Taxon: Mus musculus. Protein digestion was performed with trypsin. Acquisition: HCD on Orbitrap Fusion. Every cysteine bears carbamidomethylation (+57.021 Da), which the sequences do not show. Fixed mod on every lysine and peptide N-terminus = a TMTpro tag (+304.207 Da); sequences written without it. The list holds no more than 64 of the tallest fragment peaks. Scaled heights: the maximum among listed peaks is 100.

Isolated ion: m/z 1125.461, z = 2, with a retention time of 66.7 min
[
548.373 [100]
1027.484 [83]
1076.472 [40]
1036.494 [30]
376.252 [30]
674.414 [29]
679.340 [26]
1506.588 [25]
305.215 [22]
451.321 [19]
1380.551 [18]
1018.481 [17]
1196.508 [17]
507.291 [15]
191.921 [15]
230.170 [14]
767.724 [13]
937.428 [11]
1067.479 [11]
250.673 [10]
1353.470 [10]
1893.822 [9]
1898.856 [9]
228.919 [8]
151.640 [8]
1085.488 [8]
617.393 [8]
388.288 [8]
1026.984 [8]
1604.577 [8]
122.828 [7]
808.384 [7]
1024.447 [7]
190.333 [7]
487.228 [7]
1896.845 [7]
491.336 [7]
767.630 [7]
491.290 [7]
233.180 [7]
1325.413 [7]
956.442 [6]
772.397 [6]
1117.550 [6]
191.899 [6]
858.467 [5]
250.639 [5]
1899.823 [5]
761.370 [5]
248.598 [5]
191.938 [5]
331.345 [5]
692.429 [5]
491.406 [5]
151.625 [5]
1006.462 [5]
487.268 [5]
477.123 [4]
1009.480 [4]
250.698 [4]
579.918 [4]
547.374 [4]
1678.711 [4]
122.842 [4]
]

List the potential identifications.
1. AMGDEESGDS(ph)DGS(ph)PK | 0.99

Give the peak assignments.
y2+	548.373
prec-H3PO4++	1076.472
b1+	376.252
y4-H3PO4+	674.414
b4+	679.340
intact tag	305.215
y1+	451.321
b11-H3PO4+	1380.551
b9+	1196.508
b2+	507.291
b6+	937.428
y3-H3PO4+	617.393
b13-H3PO4+	1604.577
b5+	808.384
y6-H3PO4+	956.442
y4+	772.397

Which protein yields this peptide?
Disks large-associated protein 3 (Dlgap3, Q6PFD5), residues 398 to 412.